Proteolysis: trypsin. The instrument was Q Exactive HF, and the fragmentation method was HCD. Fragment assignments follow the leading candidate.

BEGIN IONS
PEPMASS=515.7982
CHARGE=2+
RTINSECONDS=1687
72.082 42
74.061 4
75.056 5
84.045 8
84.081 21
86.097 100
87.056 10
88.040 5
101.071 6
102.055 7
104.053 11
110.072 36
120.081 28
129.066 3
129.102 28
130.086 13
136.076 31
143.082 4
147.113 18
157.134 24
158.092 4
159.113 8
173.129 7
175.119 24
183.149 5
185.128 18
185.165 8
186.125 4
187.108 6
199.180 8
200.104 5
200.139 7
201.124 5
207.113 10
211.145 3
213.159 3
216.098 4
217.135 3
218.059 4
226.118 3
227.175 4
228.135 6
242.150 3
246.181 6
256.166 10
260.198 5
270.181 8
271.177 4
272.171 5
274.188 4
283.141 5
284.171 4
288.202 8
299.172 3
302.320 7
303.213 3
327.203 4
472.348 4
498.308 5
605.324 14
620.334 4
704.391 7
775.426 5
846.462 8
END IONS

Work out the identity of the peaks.
immonium V at 72.082; immonium T at 74.061; immonium E-18 at 84.045; immonium L/I at 86.097; immonium E at 102.055; a2 at 157.134; y1-17 at 158.092; y1 at 175.119; b2 at 185.128; int AAV at 242.150; b3 at 256.166; y2-17 at 271.177; y2 at 288.202; b4 at 327.203; y5 at 605.324; y6 at 704.391; y7 at 775.426; y8 at 846.462

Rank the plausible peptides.
1. ALAAVSTELR, probability 99%

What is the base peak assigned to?
At m/z 86.097: immonium L/I, corresponding to the immonium ion of leucine or isoleucine.